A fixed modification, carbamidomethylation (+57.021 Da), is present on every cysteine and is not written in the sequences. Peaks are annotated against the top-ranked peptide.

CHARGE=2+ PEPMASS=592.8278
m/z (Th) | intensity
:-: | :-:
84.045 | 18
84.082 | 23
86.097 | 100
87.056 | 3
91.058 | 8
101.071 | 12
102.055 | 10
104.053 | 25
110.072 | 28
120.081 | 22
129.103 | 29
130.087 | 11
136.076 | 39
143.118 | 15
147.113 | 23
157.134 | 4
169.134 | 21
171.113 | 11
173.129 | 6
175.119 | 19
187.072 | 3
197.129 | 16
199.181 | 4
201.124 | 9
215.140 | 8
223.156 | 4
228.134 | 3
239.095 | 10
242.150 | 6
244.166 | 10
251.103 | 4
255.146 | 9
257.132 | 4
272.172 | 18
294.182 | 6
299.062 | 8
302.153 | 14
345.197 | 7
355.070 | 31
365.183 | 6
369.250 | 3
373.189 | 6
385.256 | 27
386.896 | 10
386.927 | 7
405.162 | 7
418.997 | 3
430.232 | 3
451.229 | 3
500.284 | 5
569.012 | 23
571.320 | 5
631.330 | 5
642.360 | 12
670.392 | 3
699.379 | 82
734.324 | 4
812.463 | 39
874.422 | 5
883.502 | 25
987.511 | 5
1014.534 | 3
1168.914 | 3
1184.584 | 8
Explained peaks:
| m/z | ion |
|---|---|
| 175.119 | y1 |
| 272.172 | y2 |
| 385.256 | y3 |
| 500.284 | y4 |
| 571.320 | y5 |
| 642.360 | y6 |
| 699.379 | y7 |
| 812.463 | y8 |
| 883.502 | y9 |
| 1014.534 | y10 |
| 171.113 | b2 |
| 302.153 | b3 |
| 373.189 | b4 |
| 255.146 | y2-NH3 |
| 143.118 | a2 |
| 345.197 | a4 |
| 187.072 | AD internal |
| 242.150 | ALG internal |
| 86.097 | Imm-L/I |
| 104.053 | Imm-M |
Peptide call: GIMALGAADIPR
Probability: 99%
Modifications: none
Error: +2.3 ppm
Bonds covered: 10 of 11
Termini: one end was not made by the enzyme

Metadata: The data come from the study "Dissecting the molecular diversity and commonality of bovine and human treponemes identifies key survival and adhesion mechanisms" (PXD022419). Recorded for this sample: organism: Treponema phagedenis; material: cell pellet. Protease used: trypsin. Mass spectrometer used: Q Exactive.